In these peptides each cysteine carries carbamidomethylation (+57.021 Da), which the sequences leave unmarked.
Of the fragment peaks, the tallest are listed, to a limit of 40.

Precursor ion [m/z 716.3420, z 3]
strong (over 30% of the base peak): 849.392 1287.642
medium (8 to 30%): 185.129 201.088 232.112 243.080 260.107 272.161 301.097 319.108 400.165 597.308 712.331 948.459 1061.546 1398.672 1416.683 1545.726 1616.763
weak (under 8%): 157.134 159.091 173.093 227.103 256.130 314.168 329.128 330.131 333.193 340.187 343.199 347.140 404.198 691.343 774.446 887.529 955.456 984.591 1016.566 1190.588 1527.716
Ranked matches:
#1 VCSAIAEEPELVHDYTWK: confident, 99%
PTMs: only the fixed ones
Precursor error: +0.0 ppm
Explained intensity: 88%
Cleavages seen: 13 of 17
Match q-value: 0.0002
Source protein: NAD-dependent malic enzyme (SRIMR7_13035, A0ABY3YYS3)
Protein positions: 75-92
Taxon: Streptomyces rimosus
Order not shown by the fragments: V1-C2, A4-I5, Y15-T16, W17-K18
Annotated peaks: 157.134 int(AI-CO), 159.091 imm. W, 173.093 int(AE-CO), 185.129 int(AI), 201.088 int(AE), 227.103 int(EP), 232.112 a2, 260.107 b2, 272.161 int(SAI), 301.097 int(CSA-H2O), 319.108 int(CSA), 329.128 b3-H2O, 330.131 int(AEE), 333.193 y2, 340.187 int(PEL), 343.199 int(SAIA), 347.140 b3, 400.165 b4-H2O, 597.308 y4, 691.343 int(PELVHD), 712.331 y5, 849.392 y6, 948.459 y7, 1061.546 y8, 1190.588 y9, 1287.642 y10, 1398.672 y11-H2O, 1416.683 y11, 1527.716 y12-H2O, 1545.726 y12, 1616.763 y13

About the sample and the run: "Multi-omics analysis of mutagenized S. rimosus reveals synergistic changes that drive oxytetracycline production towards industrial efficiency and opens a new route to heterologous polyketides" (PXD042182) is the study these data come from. The sample was taken from Streptomyces rimosus subsp. rimosus. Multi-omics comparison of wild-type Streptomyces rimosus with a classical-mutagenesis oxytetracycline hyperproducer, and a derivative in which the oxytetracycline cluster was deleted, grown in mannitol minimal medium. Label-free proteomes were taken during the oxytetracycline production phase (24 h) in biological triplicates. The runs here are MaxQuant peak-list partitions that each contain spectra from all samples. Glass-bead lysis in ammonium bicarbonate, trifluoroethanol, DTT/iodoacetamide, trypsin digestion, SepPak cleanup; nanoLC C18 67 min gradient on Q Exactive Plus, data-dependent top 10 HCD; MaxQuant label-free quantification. Conditions of this sample: material: cells. The peptides come from proteins digested with trypsin. Fragment m/z values are singly charged equivalents where a charge could be assigned, and as recorded otherwise.